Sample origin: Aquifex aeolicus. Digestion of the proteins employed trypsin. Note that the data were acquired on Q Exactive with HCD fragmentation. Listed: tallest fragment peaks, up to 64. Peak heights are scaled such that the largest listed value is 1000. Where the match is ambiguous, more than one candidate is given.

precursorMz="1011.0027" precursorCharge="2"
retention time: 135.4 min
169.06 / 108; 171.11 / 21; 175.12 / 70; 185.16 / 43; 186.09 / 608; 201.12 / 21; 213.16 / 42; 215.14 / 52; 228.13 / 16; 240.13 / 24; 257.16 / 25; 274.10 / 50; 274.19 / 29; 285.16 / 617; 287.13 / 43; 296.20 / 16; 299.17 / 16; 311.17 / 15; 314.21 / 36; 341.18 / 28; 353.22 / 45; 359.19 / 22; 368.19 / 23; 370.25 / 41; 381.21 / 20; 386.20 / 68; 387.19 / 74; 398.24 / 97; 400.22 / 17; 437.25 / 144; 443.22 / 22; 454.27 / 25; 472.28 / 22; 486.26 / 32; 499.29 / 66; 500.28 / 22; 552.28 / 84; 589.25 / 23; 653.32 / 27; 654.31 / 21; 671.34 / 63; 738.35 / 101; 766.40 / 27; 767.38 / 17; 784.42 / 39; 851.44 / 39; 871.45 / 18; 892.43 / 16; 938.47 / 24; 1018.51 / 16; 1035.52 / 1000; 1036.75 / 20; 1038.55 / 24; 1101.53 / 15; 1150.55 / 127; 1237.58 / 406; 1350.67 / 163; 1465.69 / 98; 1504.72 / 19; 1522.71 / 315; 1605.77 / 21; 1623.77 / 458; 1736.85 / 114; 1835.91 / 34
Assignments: y1 175.12, y2 274.19, y3 437.25, y4 552.28, y5 738.35, y6 851.44, y7 938.47, y8 1035.52, y9 1150.55, y10 1237.58, y11 1350.67, y12 1465.69, y13 1522.71, y14 1623.77, y15 1736.85, y16 1835.91, b2 186.09, b3 285.16, b4 398.24, b5 499.29, b7 671.34, b8 784.42, b9 871.45, y8-NH3 1018.51, y14-H2O 1605.77, b2-NH3 169.06, b4-NH3 381.21, b7-H2O 653.32, b7-NH3 654.31, b8-H2O 766.40, a3 257.16, a4 370.25, int VI-CO 185.16, int IS 201.12, int VI 213.16, int IT 215.14, int QV 228.13, int TGD 274.10, int VIT-H2O 296.20, int VIT 314.21, int ITGD 387.19
Proposed sequence: GQVITGDISDPSLWDYVR - 0.99
Chemical formula: C90H137N23O30
Theoretical neutral mass: 2019.9902 Da
Precursor mass error: +0.3 ppm
Intensity explained: 90%
Cleavages seen: 16 of 17
Species: Aquifex aeolicus
Neutral mass: 2019.991 Da